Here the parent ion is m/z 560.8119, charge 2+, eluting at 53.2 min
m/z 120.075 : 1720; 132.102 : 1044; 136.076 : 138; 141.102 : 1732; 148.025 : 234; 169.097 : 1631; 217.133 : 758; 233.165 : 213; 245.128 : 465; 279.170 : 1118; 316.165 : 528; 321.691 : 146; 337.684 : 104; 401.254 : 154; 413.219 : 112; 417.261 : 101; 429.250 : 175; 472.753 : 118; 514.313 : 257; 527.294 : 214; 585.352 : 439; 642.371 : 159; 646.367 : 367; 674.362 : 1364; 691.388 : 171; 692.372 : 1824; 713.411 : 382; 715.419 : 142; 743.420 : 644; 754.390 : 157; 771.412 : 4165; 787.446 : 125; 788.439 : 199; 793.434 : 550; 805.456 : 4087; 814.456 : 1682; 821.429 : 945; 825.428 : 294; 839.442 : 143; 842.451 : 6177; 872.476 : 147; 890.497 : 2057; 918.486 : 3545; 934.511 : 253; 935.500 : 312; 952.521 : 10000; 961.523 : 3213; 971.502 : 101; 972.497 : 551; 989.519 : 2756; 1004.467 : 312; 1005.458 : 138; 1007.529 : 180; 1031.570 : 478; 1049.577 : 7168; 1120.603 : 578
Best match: APFLRQEFI
P(correct): 99%
Next best: none
Modified residues: none | Formula: C54H81N13O13 | Monoisotopic mass: 1119.6077 Da | Precursor error: +1.4 ppm | Matched intensity: 81% | Cleavages seen: 8 of 8 | Observed mass: 1119.609 Da | Order not fixed by the main ion series: none
Assignments: 132.102: y_1, 141.102: a_2, 169.097: b_2, 217.133: internal-PF-CO, 245.128: internal-PF, 279.170: y_2, 316.165: b_3, 337.684: y_5-H2O^2, 401.254: a_4, 413.219: b_7-NH3^2, 417.261: internal-FLR, 429.250: b_4, 514.313: internal-PFLR, 527.294: internal-LRQE, 585.352: b_5, 642.371: internal-PFLRQ, 674.362: y_5-H2O, 692.372: y_5, 713.411: b_6, 771.412: internal-PFLRQE, 787.446: y_6-H2O, 805.456: y_6, 814.456: a_7, 825.428: b_7-NH3, 842.451: b_7, 934.511: y_7-H2O, 935.500: y_7-NH3, 952.521: y_7, 961.523: a_8, 971.502: b_8-H2O, 972.497: b_8-NH3, 989.519: b_8, 1031.570: y_8-H2O, 1049.577: y_8

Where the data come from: The sample was sourced from Homo sapiens. The study identifies influenza B virus peptides presented by HLA-B*07:02, -B*08:01 and -B*35:01, using C1R B-lymphoblastoid cells transfected with each allele, infected with influenza B or left uninfected, and profiling HLA class I immunopeptidomes. This deposit holds the uninfected C1R.B*07:02 and C1R.B*35:01 samples, each split into 9 peptide fraction pools. Sample details: strain: C1R.B*07:02; material: B-lymphoblastoid cells; genotype: transfected with HLA-B*07:02; treatment: uninfected; extract: HLA class I peptides immunopurified with W6/32 antibody; fraction: pool 5. No protease was used to prepare these peptides. MS/MS acquired on Q Exactive.